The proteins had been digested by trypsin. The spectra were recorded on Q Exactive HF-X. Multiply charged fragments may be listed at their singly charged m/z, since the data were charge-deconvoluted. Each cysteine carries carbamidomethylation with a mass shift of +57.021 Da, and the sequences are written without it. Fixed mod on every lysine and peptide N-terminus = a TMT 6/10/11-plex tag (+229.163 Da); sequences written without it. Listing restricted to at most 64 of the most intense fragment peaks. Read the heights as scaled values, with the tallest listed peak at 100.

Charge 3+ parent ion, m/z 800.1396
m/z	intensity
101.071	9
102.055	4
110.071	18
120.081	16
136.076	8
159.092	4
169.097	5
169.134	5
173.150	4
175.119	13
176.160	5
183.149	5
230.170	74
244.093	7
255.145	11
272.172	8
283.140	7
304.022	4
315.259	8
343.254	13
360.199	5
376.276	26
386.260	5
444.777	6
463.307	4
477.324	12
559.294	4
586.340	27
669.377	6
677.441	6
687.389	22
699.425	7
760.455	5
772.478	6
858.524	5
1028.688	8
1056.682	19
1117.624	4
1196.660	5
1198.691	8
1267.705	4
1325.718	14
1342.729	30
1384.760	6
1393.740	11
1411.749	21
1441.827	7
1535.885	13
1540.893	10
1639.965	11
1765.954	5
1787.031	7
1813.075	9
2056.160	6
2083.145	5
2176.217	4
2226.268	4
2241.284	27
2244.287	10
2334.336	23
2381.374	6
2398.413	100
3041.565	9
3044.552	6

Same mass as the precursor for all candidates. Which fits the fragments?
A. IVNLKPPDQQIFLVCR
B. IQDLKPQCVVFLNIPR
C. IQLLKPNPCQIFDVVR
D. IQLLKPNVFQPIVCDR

Candidate B: IQDLKPQCVVFLNIPR. A count of matched b and y ions gives 3 for A, 15 for B, 3 for C and 3 for D.

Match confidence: 99%
Explained peaks:
* 101.071 = imm. Q
* 120.081 = imm. F
* 175.119 = y1
* 230.170 = cleaved tag
* 255.145 = y2-NH3
* 272.172 = y2
* 315.259 = a1
* 343.254 = b1
* 586.340 = b3
* 699.425 = b4
* 858.524 = y7
* 1028.688 = a5
* 1056.682 = b5
* 1117.624 = y9
* 1342.729 = y11
* 1441.827 = b8
* 1540.893 = b9
* 1639.965 = b10
* 1787.031 = b11
* 1813.075 = y13
* 2056.160 = y15
* 2398.413 = prec